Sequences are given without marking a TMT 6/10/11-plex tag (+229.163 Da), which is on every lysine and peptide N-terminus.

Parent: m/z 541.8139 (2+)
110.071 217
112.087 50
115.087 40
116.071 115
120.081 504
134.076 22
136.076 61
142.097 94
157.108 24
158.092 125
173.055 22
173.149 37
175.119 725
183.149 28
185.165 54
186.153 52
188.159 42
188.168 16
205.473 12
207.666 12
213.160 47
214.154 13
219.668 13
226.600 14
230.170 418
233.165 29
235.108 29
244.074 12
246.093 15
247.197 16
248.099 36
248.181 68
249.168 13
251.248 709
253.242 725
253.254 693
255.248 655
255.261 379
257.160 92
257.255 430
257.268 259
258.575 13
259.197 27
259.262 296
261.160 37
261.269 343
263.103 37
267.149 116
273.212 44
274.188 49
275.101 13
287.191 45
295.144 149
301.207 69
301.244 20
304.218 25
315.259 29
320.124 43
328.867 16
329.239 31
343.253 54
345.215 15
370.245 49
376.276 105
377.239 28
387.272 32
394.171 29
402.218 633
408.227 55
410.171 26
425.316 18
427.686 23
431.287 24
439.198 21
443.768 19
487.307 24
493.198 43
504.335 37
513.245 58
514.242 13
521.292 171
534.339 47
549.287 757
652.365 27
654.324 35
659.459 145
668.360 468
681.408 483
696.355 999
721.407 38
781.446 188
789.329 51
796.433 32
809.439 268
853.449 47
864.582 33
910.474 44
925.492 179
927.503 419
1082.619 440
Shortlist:
1) GDFFLVR (99%)
Molecular formula: C49[13C]4H80N11[15N]O12
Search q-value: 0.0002
Precursor neutral mass: 1081.613 Da
Peak labels: 175.119: y1, 274.188: y2, 387.272: y3, 534.339: y4, 681.408: y5, 796.433: y6, 287.191: b1, 402.218: b2, 549.287: b3, 696.355: b4, 809.439: b5, 157.108: y1-H2O, 158.092: y1-NH3, 257.160: y2-NH3, 370.245: y3-NH3, 259.197: a1, 521.292: a3, 668.360: a4, 781.446: a5, 1082.619: prec, 408.227: FFL internal, 410.171: DFF internal, 112.087: imm R-NH3, 120.081: imm F, 230.170: tag ion

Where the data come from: The sample material stems from Lathyrus oleraceus subsp. oleraceus. Sample details: material: seed protein isolate. The peptides come from proteins digested with trypsin. Instrument: Q Exactive.